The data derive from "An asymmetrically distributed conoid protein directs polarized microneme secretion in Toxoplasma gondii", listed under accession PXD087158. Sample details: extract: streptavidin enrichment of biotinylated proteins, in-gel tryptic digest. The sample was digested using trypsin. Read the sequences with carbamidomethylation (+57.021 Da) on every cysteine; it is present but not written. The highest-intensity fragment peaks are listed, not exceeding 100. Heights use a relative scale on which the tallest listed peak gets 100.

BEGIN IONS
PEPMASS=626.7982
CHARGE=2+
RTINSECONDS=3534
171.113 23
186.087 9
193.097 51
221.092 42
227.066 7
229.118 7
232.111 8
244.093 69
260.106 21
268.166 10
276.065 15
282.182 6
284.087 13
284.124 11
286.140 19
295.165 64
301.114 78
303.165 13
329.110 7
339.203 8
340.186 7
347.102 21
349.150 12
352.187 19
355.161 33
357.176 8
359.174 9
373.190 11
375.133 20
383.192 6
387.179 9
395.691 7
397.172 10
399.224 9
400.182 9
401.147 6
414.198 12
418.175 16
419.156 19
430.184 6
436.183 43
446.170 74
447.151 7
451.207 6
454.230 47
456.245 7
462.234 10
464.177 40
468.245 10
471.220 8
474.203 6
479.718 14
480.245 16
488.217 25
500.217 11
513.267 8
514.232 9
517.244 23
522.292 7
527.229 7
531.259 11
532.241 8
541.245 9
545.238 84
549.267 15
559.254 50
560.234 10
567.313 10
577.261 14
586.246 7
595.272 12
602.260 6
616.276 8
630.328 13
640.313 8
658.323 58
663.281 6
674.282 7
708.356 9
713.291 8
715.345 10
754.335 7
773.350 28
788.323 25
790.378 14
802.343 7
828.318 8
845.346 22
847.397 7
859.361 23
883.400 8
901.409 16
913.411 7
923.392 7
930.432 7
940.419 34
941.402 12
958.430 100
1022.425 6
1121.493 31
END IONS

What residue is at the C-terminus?
Leucine or isoleucine, symbol L/I.

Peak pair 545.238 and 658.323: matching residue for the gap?
The separation is 113.085, consistent with leucine or isoleucine (L/I) at residue mass 113.084.

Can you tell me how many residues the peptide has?
Residues: 11.

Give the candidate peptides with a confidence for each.
VADCVIDQGYI
Estimated confidence: confident, 99%

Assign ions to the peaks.
171.113  b2
286.140  b3
295.165  y2
301.114  int DQG
347.102  int ADC
349.150  int QGY
352.187  y3
357.176  int IDQ
373.190  int CVI
375.133  int DCV
414.198  int IDQG
418.175  a4
446.170  b4
456.245  int VIDQ
462.234  y4-H2O
464.177  int DQGY
480.245  y4
488.217  int DCVI
517.244  a5
527.229  b5-H2O
545.238  b5
577.261  y5-H2O
595.272  y5
630.328  a6
640.313  b6-H2O
658.323  b6
708.356  y6
773.350  b7
883.400  b8-H2O
901.409  b8
930.432  a9
940.419  b9-H2O
941.402  b9-NH3
958.430  b9
1121.493  b10

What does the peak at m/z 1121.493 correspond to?
m/z 1121.493 represents b10, namely the first 10 residues (VADCVIDQGY), charge 1+.

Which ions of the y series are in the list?
y2, y3, y4, y5 and y6.

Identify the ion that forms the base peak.
The identity of the m/z 958.430 peak is b9: the first 9 residues (VADCVIDQG), charge 1+.

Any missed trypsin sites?
No site was missed.